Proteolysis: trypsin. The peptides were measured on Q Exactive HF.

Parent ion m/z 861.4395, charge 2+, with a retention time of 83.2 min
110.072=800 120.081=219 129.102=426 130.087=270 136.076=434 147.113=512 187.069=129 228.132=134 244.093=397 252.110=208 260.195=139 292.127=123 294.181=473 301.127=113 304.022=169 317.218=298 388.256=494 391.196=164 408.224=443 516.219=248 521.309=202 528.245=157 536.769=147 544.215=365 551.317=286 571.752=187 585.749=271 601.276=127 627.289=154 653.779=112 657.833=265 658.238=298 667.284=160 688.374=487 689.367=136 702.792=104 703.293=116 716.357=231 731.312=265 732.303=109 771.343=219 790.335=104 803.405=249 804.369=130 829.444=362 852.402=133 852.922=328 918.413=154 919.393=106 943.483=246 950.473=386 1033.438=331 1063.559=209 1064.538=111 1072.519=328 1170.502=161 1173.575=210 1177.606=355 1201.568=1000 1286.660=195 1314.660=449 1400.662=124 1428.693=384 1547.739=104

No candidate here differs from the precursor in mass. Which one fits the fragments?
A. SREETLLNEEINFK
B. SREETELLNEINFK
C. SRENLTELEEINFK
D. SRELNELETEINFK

Final answer: A, SREETLLNEEINFK. The b and y ions that match come to 13 for A, 11 for B, 11 for C and 10 for D.

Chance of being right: 99%
Marked peaks: b10 1201.568, y1 147.113, y2 294.181, b11 1314.660, y3 408.224, y1-H2O 129.102, b12 1428.693, b7 829.444, b9 1072.519, precursor-NH3^2+ 852.922, y1-NH3 130.087, b11^2+ 657.833, b8 943.483, b6 716.357, F immonium 120.081, a10 1173.575, y4 521.309, a11 1286.660, y3-NH3 391.196, b9^2+ 536.769
Likely interfering peptide: DAGYHNIFDHYAGLK (2+, m/z 860.91): b2 187.069, b3 244.093, y2 260.195, y3 317.218, y4 388.256, b5 544.215, y5 551.317, y6 688.374, b7 771.343, y7 803.405, b8 918.413, y8 950.473, b9 1033.438, y9 1063.559, b10 1170.502, y10 1177.606